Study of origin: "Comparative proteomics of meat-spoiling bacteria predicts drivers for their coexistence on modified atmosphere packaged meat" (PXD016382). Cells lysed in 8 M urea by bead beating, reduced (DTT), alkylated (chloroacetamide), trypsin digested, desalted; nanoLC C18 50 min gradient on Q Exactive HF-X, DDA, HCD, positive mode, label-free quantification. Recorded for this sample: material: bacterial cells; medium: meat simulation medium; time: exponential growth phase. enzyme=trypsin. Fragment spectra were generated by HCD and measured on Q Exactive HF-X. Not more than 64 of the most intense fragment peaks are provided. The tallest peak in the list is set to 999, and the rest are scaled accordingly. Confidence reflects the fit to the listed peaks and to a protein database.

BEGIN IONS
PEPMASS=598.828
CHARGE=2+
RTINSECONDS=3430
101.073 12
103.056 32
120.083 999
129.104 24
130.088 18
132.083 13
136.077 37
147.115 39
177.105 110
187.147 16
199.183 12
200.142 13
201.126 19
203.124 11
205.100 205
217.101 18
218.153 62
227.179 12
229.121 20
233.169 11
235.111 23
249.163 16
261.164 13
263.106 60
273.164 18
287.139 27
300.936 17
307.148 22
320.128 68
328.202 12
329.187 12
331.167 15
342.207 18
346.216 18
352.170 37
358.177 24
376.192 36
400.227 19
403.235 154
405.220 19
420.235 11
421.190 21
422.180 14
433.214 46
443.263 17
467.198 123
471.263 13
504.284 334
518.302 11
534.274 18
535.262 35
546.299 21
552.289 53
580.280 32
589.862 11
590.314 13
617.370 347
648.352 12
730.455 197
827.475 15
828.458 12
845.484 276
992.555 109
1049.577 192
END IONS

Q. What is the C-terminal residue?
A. K, lysine.

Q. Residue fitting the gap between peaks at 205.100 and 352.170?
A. The difference is 147.070, which corresponds to phenylalanine (F), residue mass 147.068.

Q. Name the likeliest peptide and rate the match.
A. FGFDLLTGQAK (confidence 99%)

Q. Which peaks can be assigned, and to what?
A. 101.07 [Q immonium], 120.08 [F immonium], 129.10 [y1-H2O], 130.09 [y1-NH3], 147.12 [y1], 177.11 [a2], 199.18 [internal LL-CO], 200.14 [y2-H2O], 201.13 [y2-NH3], 205.10 [b2], 218.15 [y2], 227.18 [internal LL], 229.12 [internal DL], 235.11 [internal FD-CO], 263.11 [internal FD], 287.14 [internal TGQ], 320.13 [internal GFD], 328.20 [y3-H2O], 329.19 [y3-NH3], 342.21 [internal DLL], 346.22 [y3], 352.17 [b3], 358.18 [internal TGQA], 376.19 [internal FDL], 400.23 [internal LTGQ], 403.24 [y4], 433.21 [internal GFDL], 467.20 [b4], 504.28 [y5], 552.29 [a5], 580.28 [b5], 590.31 [precursor-NH3(2+)], 617.37 [y6], 730.46 [y7], 827.48 [y8-H2O], 828.46 [y8-NH3], 845.48 [y8], 992.56 [y9], 1049.58 [y10]